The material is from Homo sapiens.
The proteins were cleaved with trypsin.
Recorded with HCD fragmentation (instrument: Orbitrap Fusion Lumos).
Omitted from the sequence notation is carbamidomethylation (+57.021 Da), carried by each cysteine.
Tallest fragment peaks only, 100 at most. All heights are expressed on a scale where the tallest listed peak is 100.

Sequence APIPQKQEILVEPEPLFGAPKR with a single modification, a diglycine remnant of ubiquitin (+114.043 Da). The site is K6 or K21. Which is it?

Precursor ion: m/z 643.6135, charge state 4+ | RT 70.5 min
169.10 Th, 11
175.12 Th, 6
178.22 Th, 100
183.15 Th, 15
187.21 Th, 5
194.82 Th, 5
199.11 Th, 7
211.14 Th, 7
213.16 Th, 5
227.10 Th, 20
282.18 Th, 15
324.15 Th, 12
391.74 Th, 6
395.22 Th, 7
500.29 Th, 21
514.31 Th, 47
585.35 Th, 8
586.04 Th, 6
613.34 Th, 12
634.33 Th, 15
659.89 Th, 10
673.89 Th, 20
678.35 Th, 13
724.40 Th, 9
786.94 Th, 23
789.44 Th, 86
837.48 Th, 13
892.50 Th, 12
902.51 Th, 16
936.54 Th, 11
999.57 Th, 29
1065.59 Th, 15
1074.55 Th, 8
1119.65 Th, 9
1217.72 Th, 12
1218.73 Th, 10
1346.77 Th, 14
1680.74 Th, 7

The modified site is K21, giving APIPQKQEILVEPEPLFGAPK[GG]R. Evidence: y3 at 514.31, y6 at 789.44 and y8 at 999.57. Fits K21. Does not fit K6.

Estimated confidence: high
Fragment matches:
y1: 175.12
y3: 514.31
y4: 585.35
y6: 789.44
y6++: 395.22
y7: 902.51
y8: 999.57
y8++: 500.29
y10++: 613.34
b2: 169.10
b3: 282.18
b8: 892.50
b11: 1217.72
b12: 1346.77
b12++: 673.89
b14++: 786.94
internal PI-CO: 183.15
internal EP-CO: 199.11
internal PI: 211.14
internal EP: 227.10
internal PEP: 324.15
internal PQKQEI: 724.40